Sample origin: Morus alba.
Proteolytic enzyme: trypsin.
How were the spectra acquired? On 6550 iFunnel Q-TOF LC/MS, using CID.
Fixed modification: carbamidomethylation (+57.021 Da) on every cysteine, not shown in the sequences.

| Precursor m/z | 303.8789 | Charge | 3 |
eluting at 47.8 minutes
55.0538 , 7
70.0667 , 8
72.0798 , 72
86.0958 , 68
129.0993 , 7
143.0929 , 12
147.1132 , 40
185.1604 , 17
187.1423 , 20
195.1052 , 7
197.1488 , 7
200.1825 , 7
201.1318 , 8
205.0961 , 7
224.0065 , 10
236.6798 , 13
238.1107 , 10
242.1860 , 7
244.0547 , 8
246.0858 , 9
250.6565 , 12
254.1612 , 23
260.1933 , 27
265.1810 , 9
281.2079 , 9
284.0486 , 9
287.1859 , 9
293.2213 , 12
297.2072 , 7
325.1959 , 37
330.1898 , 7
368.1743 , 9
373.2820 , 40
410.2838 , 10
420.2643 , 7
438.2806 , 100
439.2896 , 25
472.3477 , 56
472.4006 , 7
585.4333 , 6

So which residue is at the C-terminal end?
Lysine, written K.

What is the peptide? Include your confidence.
RPALVLLK
How sure: 99%

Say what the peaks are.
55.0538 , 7 unassigned
70.0667 , 8 Imm-P
72.0798 , 72 Imm-V
86.0958 , 68 Imm-L/I
129.0993 , 7 unassigned
143.0929 , 12 unassigned
147.1132 , 40 y1
185.1604 , 17 unassigned
187.1423 , 20 y3 2+
195.1052 , 7 unassigned
197.1488 , 7 unassigned
200.1825 , 7 unassigned
201.1318 , 8 unassigned
205.0961 , 7 unassigned
224.0065 , 10 unassigned
236.6798 , 13 y4 2+
238.1107 , 10 unassigned
242.1860 , 7 y2-H2O
244.0547 , 8 unassigned
246.0858 , 9 unassigned
250.6565 , 12 unassigned
254.1612 , 23 b2
260.1933 , 27 y2
265.1810 , 9 unassigned
281.2079 , 9 unassigned
284.0486 , 9 unassigned
287.1859 , 9 unassigned
293.2213 , 12 y5 2+
297.2072 , 7 a3
325.1959 , 37 b3
330.1898 , 7 unassigned
368.1743 , 9 unassigned
373.2820 , 40 y3
410.2838 , 10 unassigned
420.2643 , 7 b4-H2O
438.2806 , 100 b4
439.2896 , 25 unassigned
472.3477 , 56 y4
472.4006 , 7 unassigned
585.4333 , 6 y5